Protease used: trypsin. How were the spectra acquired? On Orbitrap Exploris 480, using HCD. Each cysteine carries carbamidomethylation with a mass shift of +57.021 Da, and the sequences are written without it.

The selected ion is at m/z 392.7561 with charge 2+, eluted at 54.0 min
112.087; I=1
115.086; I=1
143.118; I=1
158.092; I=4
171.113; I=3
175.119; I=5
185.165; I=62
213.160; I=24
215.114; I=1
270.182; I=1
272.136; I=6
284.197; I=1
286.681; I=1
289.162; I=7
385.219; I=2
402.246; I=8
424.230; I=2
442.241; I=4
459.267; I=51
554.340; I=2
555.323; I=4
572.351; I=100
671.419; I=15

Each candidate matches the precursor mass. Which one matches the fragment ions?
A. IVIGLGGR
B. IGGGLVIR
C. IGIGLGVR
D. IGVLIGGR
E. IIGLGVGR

A, that is, IVIGLGGR. The number of matched b and y ions is 8 for A, 3 for B, 4 for C, 6 for D and 3 for E.

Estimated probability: 0.99
Marked peaks: 175.119 = y1; 289.162 = y3; 402.246 = y4; 459.267 = y5; 572.351 = y6; 286.681 = y6²⁺; 671.419 = y7; 213.160 = b2; 158.092 = y1-NH3; 215.114 = y2-NH3; 272.136 = y3-NH3; 385.219 = y4-NH3; 442.241 = y5-NH3; 555.323 = y6-NH3; 185.165 = a2; 143.118 = internal-IG-CO; 171.113 = internal-IG; 270.182 = internal-VIG; 284.197 = internal-IGL; 112.087 = imm R-NH3